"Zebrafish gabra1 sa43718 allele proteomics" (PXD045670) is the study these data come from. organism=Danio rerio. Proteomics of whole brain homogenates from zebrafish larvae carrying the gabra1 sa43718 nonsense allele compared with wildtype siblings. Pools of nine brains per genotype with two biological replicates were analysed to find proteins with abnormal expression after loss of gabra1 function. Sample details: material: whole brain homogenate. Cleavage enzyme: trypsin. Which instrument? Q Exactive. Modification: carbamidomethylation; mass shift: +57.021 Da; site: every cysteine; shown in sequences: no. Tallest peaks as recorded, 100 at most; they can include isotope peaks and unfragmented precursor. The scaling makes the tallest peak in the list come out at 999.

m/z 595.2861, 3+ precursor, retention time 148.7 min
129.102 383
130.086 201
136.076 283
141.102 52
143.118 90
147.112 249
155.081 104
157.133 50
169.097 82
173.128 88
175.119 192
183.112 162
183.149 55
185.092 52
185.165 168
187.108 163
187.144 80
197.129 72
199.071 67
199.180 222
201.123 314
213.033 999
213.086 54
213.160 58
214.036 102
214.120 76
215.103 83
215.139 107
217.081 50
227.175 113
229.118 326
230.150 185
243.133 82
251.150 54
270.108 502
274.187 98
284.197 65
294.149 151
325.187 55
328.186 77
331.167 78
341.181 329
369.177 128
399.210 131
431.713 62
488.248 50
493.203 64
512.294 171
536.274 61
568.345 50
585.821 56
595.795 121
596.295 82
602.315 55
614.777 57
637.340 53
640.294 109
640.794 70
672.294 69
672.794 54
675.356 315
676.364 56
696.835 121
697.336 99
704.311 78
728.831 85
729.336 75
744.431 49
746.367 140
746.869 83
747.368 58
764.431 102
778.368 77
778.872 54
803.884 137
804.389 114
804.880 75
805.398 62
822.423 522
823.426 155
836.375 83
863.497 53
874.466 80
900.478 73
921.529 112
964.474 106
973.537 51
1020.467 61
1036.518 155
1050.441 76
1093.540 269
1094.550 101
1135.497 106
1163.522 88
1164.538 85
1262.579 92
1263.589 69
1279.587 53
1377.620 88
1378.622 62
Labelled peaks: 129.102: y1-H2O | 130.086: y1-NH3 | 136.076: imm Y | 147.112: y1 | 201.123: a2 | 229.118: b2 | 230.150: y2-CH4SO | 294.149: y2 | 328.186: b3 | 536.274: y4 | 614.777: y9++ | 640.294: y10-CH4SO++ | 640.794: y10-CH4SO++ M+1 | 672.294: y10++ | 672.794: y10++ M+1 | 696.835: y11-CH4SO++ | 697.336: y11-CH4SO++ M+1 | 728.831: y11++ | 729.336: y11++ M+1 | 746.367: y12-CH4SO++ | 746.869: y12-CH4SO++ M+1 | 747.368: y12-CH4SO++ M+2 | 778.368: y12++ | 778.872: y12++ M+1
Peptide call: IDVIDEERYDLEM(ox)K
Confidence in the match: very high
Modified residues: oxidation on M13; Precursor mass error: +1.1 ppm; Share of listed intensity explained: 27%; Taxon: Danio rerio